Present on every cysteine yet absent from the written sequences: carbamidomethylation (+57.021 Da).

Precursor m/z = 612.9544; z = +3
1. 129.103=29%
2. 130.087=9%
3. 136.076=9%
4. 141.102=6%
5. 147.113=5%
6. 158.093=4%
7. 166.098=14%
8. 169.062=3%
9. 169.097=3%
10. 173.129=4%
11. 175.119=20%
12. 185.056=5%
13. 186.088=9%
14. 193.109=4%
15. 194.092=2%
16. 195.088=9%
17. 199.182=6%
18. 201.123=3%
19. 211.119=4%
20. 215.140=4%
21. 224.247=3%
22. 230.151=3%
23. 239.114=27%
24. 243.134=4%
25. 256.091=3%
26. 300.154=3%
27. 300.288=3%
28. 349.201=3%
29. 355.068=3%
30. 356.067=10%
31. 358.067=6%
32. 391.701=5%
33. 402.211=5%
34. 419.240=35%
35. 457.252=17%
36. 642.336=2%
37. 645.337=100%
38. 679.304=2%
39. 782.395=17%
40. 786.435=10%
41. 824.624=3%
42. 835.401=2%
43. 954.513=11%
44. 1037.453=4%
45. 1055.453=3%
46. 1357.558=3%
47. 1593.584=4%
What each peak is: 158.093 [y1-NH3] | 175.119 [y1] | 211.119 [a2] | 215.140 [int(LE-CO)] | 230.151 [int(TK)] | 239.114 [b2] | 243.134 [int(LE)] | 349.201 [b3-H2O] | 391.701 [y6 2+] | 402.211 [y3-NH3] | 419.240 [y3] | 645.337 [y5] | 782.395 [y6] | 835.401 [b7-H2O] | 1037.453 [b9-H2O] | 1357.558 [y11]
Top candidate: HTKLEEDSDHPEPFR [good, 90%]
Modifications: none; Mass error: -1.3 ppm; Matched intensity: 55%; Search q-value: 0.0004

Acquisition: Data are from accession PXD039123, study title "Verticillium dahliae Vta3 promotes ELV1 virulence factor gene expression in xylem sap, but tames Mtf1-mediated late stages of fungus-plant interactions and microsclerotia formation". The analysed material came from Verticillium dahliae JR2. Sample conditions: strain: JR2; material: mycelium; medium: potato dextrose medium; time: 5 days growth; extract: GFP-Trap pull-down eluate. Proteolysis: trypsin. The data come from Q Exactive HF. Note that fragments of known charge are reported as if singly charged.